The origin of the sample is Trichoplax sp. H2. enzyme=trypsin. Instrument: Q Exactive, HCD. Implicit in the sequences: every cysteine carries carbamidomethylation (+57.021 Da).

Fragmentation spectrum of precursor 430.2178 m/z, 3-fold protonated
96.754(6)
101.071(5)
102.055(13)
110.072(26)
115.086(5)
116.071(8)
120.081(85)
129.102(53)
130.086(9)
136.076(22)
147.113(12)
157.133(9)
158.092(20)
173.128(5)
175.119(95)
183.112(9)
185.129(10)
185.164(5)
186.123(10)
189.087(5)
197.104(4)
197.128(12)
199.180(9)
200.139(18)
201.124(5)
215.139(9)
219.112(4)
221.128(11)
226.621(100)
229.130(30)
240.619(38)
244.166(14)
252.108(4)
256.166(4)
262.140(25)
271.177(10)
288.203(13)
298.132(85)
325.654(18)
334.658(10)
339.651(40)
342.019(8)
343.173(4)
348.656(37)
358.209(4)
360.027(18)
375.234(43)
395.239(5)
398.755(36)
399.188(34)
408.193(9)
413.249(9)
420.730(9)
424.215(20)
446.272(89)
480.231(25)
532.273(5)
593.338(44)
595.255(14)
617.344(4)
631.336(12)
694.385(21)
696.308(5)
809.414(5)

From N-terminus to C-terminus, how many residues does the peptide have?
Residue count: 11.

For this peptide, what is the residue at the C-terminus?
Arginine (R)

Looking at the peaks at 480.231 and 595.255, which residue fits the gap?
They sit 115.024 apart, and that matches aspartate (D) (residue mass 115.027).

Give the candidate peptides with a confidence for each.
GREHDTFASIR
Chance of being right: 0.99

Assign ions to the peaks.
175.119 y1, 446.272 y4, 120.081 imm(F), 298.132 b5²⁺, 593.338 y5, 375.234 y3, 339.651 b6-H2O²⁺, 240.619 b4²⁺, 348.656 b6²⁺, 110.072 imm(H), 480.231 b4, 694.385 y6, 158.092 y1-NH3, 424.215 p-H2O³⁺, 595.255 b5, 102.055 imm(E), 288.203 y2, 271.177 y2-NH3, 183.112 int(SI-H2O), 173.128 int(SI-CO), 201.124 int(SI), 809.414 y7, 696.308 b6, 343.173 b3, 197.104 b2-NH3, 219.112 int(FA), 358.209 y3-NH3

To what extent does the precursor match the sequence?
Against the calculated m/z of 430.2179, the error is -0.3 ppm.

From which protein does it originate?
L-type lectin-like domain-containing protein (TRIADDRAFT_28425, B3S302, Trichoplax adhaerens), residues 187 to 197.

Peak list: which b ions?
b3, b4, b5 and b6.